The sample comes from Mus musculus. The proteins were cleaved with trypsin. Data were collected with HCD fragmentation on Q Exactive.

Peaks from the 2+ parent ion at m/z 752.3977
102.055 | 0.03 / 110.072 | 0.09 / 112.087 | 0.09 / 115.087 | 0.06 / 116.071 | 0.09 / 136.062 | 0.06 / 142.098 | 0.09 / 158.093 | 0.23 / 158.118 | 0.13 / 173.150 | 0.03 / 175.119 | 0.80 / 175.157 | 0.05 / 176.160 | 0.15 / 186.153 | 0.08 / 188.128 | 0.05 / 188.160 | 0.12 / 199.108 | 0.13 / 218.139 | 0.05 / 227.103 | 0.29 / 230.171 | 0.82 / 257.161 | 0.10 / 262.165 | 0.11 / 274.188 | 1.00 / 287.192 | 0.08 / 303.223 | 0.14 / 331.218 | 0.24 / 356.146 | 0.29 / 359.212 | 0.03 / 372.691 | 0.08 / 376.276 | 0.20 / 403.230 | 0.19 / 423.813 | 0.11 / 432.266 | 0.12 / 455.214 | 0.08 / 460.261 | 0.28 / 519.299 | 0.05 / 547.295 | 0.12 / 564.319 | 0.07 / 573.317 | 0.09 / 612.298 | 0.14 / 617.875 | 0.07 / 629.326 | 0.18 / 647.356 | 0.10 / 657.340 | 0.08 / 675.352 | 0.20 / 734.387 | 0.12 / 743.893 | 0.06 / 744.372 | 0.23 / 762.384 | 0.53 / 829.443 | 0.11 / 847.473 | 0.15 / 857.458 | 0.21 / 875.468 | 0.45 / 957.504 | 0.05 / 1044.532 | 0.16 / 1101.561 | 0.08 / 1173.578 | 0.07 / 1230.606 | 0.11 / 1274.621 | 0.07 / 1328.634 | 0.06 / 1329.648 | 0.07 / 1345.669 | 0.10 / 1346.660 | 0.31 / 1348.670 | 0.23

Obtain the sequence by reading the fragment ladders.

The 2+ precursor ion, m/z 752.3977, has neutral mass 1502.781 Da.

y ions read from the C-terminal end; the starting point is water plus a proton (19.018):
y1 175.119: +156.101 = R
y2 274.188: +99.069 = V
y3 403.230: +129.042 = E
y5 629.326: +226.096 = a gap (could be E + P, in either order)
y7 829.443: +200.117 = a gap (could be L/I + S, or T + V, in either order)
y8 957.504: +128.061 = Q
y9 1044.532: +87.028 = S
y10 1173.578: +129.046 = E
The whole peptide (MH+) lies 330.21 above the last y ion, matching T with the terminal +229.16

We read the b series from the N-terminus, starting from a proton (1.007):
b1 331.218: +330.211 = T with the terminal +229.16
b2 460.261: +129.043 = E
b3 547.295: +87.034 = S
b4 675.352: +128.057 = Q
b5 762.384: +87.032 = S
b6 875.468: +113.084 = L/I
b8 1101.561: +226.093 = a gap (could be E + P, in either order)
b9 1230.606: +129.045 = E
End of the b ladder to MH+ - H2O: 255.17 = a gap (could be R + V, in either order)

Reading, N- to C-terminus: [TMT6plex]-TESQSL<gap 226.093>EVR (unresolved stretches are given as masses). L is written for L/I.

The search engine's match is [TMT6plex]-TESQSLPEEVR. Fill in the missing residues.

PE weighs 226.095, for the gap of 226.093.
Calculated mass 1502.778 Da; observed 1502.781 Da.

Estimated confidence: 0.99
Identified fragments:
274.188 y2+
230.171 whole tag
175.119 y1+
762.384 b5+
875.468 b6+
227.103 int(PE)
356.146 int(PEE)
460.261 b2+
331.218 b1+
158.093 y1-NH3+
744.372 b5-H2O+
857.458 b6-H2O+
675.352 b4+
403.230 y3+
629.326 y5+
1044.532 y9+
847.473 a6+
612.298 y5-NH3+
303.223 a1+
199.108 int(PE-CO)
432.266 a2+
734.387 a5+
547.295 b3+
1230.606 b9+
829.443 y7+
647.356 a4+
257.161 y2-NH3+
112.087 R-NH3 immonium
455.214 int(PEEV)
1101.561 b8+
657.340 b4-H2O+
1173.578 y10+
519.299 a3+
957.504 y8+
102.055 E immonium